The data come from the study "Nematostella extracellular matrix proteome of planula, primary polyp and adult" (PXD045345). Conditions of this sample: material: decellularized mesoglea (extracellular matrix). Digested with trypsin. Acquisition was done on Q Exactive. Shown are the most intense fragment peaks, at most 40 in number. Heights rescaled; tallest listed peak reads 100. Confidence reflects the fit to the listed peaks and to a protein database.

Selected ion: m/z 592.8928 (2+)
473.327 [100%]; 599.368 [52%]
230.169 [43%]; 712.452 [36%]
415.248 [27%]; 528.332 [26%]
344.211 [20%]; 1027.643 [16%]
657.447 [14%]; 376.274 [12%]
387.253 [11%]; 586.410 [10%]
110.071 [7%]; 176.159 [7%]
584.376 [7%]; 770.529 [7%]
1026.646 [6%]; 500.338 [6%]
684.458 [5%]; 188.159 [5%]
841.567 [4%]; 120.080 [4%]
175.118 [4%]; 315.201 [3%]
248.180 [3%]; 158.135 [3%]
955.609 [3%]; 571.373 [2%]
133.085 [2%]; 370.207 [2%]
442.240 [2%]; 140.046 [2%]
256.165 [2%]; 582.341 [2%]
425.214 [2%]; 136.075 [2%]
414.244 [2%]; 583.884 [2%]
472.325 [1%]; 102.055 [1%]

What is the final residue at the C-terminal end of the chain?
The residue is lysine (K).

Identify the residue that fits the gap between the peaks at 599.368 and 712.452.
The interval measures 113.084 and matches leucine or isoleucine (L/I), residue mass 113.084.

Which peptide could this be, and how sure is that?
(tmt)-NAIAIPK(tmt) [99%]

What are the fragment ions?
230.169 [intact tag], 256.165 [internal-AIA], 344.211 [b1], 376.274 [y1], 387.253 [a2], 415.248 [b2], 473.327 [y2], 500.338 [a3], 528.332 [b3], 571.373 [a4], 582.341 [b4-NH3], 583.884 [precursor-H2O²⁺], 584.376 [precursor-NH3²⁺], 586.410 [y3], 599.368 [b4], 657.447 [y4], 684.458 [a5], 712.452 [b5], 770.529 [y5], 841.567 [y6]

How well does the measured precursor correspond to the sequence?
By calculation the m/z is 592.8920, which means an error of +1.4 ppm.

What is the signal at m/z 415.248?
The m/z 415.248 peak is b2, meaning the first 2 residues (NA), charge 1+.

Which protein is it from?
Piwi1 (A0A286RTH9), residues 241 to 247; the same sequence is also encoded elsewhere (other genes: 1).